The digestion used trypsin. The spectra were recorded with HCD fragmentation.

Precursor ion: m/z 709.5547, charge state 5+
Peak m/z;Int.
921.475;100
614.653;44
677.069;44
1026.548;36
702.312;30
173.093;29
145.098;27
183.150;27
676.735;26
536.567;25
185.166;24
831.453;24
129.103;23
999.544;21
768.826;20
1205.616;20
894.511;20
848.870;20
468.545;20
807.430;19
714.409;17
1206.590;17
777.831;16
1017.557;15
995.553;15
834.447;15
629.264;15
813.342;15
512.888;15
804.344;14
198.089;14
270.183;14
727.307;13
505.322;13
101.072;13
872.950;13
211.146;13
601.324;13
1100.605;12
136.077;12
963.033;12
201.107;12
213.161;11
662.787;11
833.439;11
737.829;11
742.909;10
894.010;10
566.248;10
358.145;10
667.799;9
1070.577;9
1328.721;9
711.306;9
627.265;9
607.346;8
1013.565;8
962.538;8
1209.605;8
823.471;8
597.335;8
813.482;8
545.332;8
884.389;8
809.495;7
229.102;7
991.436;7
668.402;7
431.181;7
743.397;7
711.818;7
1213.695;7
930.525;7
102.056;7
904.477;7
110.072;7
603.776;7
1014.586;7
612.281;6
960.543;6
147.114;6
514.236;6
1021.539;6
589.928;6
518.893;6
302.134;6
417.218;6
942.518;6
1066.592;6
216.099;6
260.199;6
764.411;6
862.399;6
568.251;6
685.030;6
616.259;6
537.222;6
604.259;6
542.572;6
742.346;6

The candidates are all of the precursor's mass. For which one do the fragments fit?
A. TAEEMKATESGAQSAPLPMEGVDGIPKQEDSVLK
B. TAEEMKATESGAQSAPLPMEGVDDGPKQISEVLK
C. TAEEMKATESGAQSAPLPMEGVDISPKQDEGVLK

Pick C, TAEEMKATESGAQSAPLPMEGVDISPKQDEGVLK. Matched b and y ions per candidate: 20 for A, 20 for B and 23 for C.

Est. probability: 99%
Fragment matches: Imm-Q (101.072); Imm-E (102.056); y1-H2O (129.103); a2 (145.098); y1 (147.114); b2 (173.093); int(SGA-H2O) (198.089); int(SGA) (216.099); y2 (260.199); int(GVL) (270.183); b3 (302.134); int(PME) (358.145); b4 (431.181); int(PMEGV) (514.236); y5 (545.332); b11++ (568.251); b12++ (603.776); y11++ (607.346); y17+++ (614.653); int(PMEGVD) (629.264); b13++ (667.799); b14-H2O++ (702.312); b14++ (711.306); y13++ (714.409); b15-H2O++ (737.829); y14++ (742.909); y15++ (807.430); b8 (862.399); y16++ (872.950); y17++ (921.475); b9 (991.436); y9-H2O (995.553); y9 (1013.565); y19-H2O++ (1017.557); y19++ (1026.548); y10 (1100.605); y11 (1213.695); y12 (1328.721)